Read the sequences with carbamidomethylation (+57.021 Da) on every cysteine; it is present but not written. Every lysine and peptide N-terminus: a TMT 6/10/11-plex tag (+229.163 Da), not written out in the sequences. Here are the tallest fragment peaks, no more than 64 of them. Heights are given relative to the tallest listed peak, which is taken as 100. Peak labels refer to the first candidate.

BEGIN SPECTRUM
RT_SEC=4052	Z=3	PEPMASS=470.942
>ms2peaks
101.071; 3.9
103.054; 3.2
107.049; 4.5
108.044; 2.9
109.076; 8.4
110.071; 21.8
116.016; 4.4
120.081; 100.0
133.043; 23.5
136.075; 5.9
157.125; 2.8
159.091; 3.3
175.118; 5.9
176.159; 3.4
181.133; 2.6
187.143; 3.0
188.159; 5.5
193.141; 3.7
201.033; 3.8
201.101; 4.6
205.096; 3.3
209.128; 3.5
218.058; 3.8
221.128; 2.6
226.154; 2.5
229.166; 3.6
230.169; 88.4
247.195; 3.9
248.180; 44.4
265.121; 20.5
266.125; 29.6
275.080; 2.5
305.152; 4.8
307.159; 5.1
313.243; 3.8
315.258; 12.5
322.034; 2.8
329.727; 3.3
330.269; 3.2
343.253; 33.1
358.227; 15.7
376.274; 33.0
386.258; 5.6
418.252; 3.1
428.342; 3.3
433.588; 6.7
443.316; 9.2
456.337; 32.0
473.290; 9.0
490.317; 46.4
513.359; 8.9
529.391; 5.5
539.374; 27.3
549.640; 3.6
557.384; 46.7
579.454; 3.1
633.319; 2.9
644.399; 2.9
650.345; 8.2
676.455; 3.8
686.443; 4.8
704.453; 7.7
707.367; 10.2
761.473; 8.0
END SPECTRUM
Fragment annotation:
Imm-F 120.081
intact tag 230.169
b3 557.384
y2 490.317
b1 343.253
y1 376.274
b2 456.337
b3-H2O 539.374
Imm-C(cam) 133.043
a1 315.258
y4 707.367
y2-NH3 473.290
y3 650.345
b5 761.473
b4 704.453
a3 529.391
b4-H2O 686.443
GC internal 218.058
a4 676.455
a2 428.342
FG internal 205.096
y3-NH3 633.319
CN internal 275.080
Putative peptide: LLTFGCNK (0.99)
Monoisotopic mass: 1409.8107 Da; Explained intensity: 64%; Backbone bonds with an ion: 7 of 7; Neutral mass: 1409.804 Da; Order taken from the database: none

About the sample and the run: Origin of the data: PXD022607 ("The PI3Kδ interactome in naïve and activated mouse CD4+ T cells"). In terms of species, the sample is from Mus musculus. Recorded for this sample: material: CD4+ T cell blasts; extract: streptavidin affinity purification; mixed: p110δ-AviTag vs control pull-down, unstimulated vs TCR-stimulated. Proteolysis: trypsin. MS instrument: Q Exactive Plus | fragmentation: HCD.